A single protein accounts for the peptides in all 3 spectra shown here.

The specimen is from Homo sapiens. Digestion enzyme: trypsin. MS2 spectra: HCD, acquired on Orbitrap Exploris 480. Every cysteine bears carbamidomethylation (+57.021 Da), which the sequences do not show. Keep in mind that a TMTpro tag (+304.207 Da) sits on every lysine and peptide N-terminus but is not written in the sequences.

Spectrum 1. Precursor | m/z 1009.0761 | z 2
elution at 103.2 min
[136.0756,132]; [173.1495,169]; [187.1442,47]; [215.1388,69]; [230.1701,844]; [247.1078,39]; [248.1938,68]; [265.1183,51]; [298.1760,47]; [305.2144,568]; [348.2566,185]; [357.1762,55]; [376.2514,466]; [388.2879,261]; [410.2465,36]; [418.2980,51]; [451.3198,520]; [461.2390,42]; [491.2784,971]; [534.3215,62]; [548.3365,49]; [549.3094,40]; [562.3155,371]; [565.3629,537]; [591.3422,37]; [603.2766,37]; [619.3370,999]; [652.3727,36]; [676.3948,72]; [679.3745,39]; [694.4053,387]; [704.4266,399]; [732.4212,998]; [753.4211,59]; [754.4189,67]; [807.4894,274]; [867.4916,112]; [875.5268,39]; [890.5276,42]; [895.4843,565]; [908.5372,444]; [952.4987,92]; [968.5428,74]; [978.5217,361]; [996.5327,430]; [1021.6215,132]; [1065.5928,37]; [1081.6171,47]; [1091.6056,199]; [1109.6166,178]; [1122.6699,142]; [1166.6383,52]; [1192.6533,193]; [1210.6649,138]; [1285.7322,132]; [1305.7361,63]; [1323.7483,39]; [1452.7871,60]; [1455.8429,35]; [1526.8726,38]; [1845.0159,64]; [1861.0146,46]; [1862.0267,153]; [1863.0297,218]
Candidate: ADAGIYTITLENK
Estimated confidence: very high, 99%
Peak assignments: 136.0756 = Y immonium, 187.1442 = internal-TI-CO, 215.1388 = internal-TI, 247.1078 = internal-YT-H2O, 265.1183 = internal-YT, 305.2144 = intact tag, 348.2566 = a1, 357.1762 = internal-LEN, 376.2514 = b1, 451.3198 = y1, 491.2784 = b2, 534.3215 = a3, 548.3365 = y2-NH3, 562.3155 = b3, 565.3629 = y2, 591.3422 = a4, 619.3370 = b4, 676.3948 = y3-H2O, 694.4053 = y3, 704.4266 = a5, 732.4212 = b5, 807.4894 = y4, 867.4916 = a6, 890.5276 = y5-H2O, 895.4843 = b6, 908.5372 = y5, 968.5428 = a7, 978.5217 = b7-H2O, 996.5327 = b7, 1021.6215 = y6, 1081.6171 = a8, 1091.6056 = b8-H2O, 1109.6166 = b8, 1122.6699 = y7, 1192.6533 = b9-H2O, 1210.6649 = b9, 1285.7322 = y8, 1305.7361 = b10-H2O, 1323.7483 = b10, 1452.7871 = b11, 1455.8429 = y10, 1526.8726 = y11

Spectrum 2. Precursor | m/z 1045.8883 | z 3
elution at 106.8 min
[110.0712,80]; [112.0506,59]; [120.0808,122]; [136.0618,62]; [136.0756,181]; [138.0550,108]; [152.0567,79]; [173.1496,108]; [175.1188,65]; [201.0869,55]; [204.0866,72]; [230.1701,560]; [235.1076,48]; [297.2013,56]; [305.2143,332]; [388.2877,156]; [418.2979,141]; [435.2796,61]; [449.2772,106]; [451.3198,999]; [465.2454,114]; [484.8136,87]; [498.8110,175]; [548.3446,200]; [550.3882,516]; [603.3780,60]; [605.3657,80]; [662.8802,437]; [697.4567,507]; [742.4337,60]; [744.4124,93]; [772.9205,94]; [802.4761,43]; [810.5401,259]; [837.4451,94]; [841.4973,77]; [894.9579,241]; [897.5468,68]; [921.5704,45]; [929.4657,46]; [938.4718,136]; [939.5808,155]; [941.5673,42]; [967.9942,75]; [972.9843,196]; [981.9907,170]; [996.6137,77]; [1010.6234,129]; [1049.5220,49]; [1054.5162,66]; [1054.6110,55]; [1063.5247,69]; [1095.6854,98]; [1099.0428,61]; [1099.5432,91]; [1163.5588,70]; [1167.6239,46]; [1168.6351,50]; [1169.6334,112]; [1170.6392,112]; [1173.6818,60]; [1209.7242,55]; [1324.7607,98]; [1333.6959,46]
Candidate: CKVVNDYGEDSSYAELFVK
Estimated confidence: very high, 99%
Peak assignments: 120.0808 = F immonium, 136.0756 = Y immonium, 201.0869 = internal-AE, 235.1076 = internal-YA, 305.2143 = intact tag, 449.2772 = b2++, 451.3198 = y1, 465.2454 = b1, 498.8110 = b3++, 548.3446 = b4++, 550.3882 = y2, 605.3657 = b5++, 662.8802 = b6++, 697.4567 = y3, 744.4124 = b7++, 772.9205 = b8++, 810.5401 = y4, 837.4451 = b9++, 894.9579 = b10++, 897.5468 = b2, 921.5704 = y5-H2O, 929.4657 = b11-H2O++, 938.4718 = b11++, 939.5808 = y5, 972.9843 = b12-H2O++, 981.9907 = b12++, 996.6137 = b3, 1010.6234 = y6, 1054.5162 = b13-H2O++, 1063.5247 = b13++, 1095.6854 = b4, 1099.0428 = b14++, 1099.5432 = b14++ M+1, 1163.5588 = b15++, 1173.6818 = y7, 1209.7242 = b5, 1324.7607 = b6

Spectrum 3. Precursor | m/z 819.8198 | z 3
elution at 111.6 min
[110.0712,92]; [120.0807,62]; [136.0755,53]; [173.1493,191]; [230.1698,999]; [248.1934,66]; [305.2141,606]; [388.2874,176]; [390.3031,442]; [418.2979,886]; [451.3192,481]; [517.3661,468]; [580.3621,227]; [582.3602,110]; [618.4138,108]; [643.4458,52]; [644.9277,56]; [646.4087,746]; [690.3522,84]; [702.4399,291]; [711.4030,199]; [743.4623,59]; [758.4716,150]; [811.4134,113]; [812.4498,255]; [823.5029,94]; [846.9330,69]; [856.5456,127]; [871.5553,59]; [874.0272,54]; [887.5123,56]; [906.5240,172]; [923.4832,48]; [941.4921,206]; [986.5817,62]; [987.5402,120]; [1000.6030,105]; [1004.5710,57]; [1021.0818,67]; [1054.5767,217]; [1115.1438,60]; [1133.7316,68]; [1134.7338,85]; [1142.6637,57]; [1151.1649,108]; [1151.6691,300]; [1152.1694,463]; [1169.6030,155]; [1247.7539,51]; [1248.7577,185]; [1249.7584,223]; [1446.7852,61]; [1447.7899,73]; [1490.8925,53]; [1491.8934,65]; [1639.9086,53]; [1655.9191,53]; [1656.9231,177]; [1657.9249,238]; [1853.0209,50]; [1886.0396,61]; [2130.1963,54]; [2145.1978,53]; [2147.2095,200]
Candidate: IVEPLKDIETMEK
Estimated confidence: very high, 99%
Peak assignments: 305.2141 = intact tag, 390.3031 = a1, 418.2979 = b1, 451.3192 = y1, 517.3661 = b2, 580.3621 = y2, 618.4138 = a3, 643.4458 = internal-PLK, 644.9277 = b6++, 646.4087 = b3, 702.4399 = b7++, 711.4030 = y3, 743.4623 = b4, 758.4716 = internal-PLKD, 812.4498 = y4, 823.5029 = b9++, 856.5456 = b5, 871.5553 = internal-PLKDI, 874.0272 = b10++, 906.5240 = y10++, 923.4832 = y5-H2O, 941.4921 = y5, 1000.6030 = internal-PLKDIE, 1054.5767 = y6, 1169.6030 = y7

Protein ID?
Titin (TTN, Q8WZ42).